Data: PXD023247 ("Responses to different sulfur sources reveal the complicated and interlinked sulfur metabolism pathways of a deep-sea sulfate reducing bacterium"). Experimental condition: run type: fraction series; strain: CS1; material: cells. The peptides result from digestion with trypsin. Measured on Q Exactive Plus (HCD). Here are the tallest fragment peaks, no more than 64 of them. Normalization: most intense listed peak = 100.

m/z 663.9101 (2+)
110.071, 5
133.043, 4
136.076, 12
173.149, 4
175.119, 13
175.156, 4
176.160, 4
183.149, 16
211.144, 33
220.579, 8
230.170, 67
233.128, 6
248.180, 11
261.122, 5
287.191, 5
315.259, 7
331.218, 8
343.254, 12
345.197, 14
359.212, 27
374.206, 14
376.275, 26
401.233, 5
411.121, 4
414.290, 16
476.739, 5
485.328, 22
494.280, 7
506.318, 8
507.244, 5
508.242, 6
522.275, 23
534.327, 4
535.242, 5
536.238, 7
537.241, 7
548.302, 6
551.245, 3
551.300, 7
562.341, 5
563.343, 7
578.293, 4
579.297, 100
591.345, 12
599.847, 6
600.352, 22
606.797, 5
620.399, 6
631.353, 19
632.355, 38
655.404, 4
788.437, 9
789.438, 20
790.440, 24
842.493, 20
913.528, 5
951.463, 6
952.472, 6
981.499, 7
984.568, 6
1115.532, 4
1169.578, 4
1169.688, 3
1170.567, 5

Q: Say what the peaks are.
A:
230.170 → intact tag
315.259 → a1
343.254 → b1
376.275 → y1
414.290 → b2
485.328 → b3
842.493 → y6
913.528 → y7
984.568 → y8

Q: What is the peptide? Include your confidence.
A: (tmt)-IAAPNGPTK(tmt)
Confidence: confident

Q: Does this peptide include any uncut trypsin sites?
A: None present.

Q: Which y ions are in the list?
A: y1, y6, y7 and y8.

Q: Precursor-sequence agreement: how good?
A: Compared with the calculated m/z (663.9109), the error amounts to -1.2 ppm.